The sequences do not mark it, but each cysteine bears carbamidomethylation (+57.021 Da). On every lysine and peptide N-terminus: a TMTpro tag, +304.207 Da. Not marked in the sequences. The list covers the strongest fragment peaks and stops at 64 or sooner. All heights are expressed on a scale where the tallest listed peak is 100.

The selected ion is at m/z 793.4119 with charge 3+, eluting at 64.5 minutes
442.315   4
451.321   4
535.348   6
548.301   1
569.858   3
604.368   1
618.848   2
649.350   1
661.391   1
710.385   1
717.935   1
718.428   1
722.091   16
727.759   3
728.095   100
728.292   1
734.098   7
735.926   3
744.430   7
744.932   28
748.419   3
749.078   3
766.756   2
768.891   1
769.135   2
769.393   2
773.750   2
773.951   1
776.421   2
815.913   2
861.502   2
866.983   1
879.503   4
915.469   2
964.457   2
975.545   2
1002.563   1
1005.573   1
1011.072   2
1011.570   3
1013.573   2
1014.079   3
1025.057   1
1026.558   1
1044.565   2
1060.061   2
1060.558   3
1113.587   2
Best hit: NETVLNS[Phospho]S[Phospho]GEKK (confidence 99%)
Modifications: phosphorylation on S7 and phosphorylation on S8
Formula: C77[13C]21H169N19[15N]6O37P2
Precursor error: +1.1 ppm
Backbone bonds with an ion: 9 of 11
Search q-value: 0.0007
From protein: THUMP domain-containing protein (PF3D7_1249100, Q8I4U3)
Observed mass: 2377.214 Da
What each peak is: y2^2 442.32; y1 451.32; y4^2 535.35; b2 548.30; y5-98^2 569.86; y5^2 618.85; b3 649.35; y7-98^2 710.39; b4 748.42; y8^2 815.91; b5 861.50; y10-98^2 866.98; b11-98^2 915.47; b11^2 964.46; b6 975.55; b7-98 1044.57

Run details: Sample species: Plasmodium falciparum 3D7. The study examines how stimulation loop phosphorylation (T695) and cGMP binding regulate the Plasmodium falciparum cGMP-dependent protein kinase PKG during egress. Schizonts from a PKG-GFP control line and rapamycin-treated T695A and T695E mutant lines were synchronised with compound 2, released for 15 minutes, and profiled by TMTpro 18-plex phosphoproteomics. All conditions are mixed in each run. The peptides result from digestion with trypsin. Spectra from Orbitrap Eclipse, fragmentation method CID.